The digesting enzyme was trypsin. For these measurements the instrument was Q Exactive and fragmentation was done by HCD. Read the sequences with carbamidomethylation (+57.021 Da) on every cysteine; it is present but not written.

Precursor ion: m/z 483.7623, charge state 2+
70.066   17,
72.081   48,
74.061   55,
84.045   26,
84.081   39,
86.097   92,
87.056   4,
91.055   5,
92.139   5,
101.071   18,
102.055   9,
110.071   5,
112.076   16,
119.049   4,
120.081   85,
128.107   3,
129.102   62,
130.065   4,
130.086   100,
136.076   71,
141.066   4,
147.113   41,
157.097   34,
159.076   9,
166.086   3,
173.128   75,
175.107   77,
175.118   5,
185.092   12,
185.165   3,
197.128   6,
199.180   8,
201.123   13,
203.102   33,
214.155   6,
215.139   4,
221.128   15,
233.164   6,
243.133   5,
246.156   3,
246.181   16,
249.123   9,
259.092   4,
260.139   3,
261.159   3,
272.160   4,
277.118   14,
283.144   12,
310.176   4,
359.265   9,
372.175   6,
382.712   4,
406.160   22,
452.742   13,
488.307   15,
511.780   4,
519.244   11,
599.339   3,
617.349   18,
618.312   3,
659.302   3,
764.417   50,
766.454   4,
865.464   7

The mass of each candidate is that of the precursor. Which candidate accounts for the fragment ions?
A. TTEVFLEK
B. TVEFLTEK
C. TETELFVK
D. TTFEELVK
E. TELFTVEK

D. Ion matches (b and y): 5 for A, 3 for B, 3 for C, 9 for D and 2 for E.

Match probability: 99%
Identified fragments: immonium V (72.081); a1 (74.061); immonium E-H2O (84.045); immonium K-NH3 (84.081); immonium L/I (86.097); immonium E (102.055); immonium F (120.081); y1-H2O (129.102); y1-NH3 (130.086); y1 (147.113); a2 (175.107); b2-H2O (185.092); b2 (203.102); int(EL-CO) (215.139); int(TF-CO) (221.128); int(EL) (243.133); y2 (246.181); int(TF) (249.123); int(EE) (259.092); int(FE) (277.118); y3 (359.265); int(EEL) (372.175); y6^2 (382.712); int(FEE) (406.160); y4 (488.307); int(FEEL) (519.244); y5-H2O (599.339); y5 (617.349); y6 (764.417); y7 (865.464)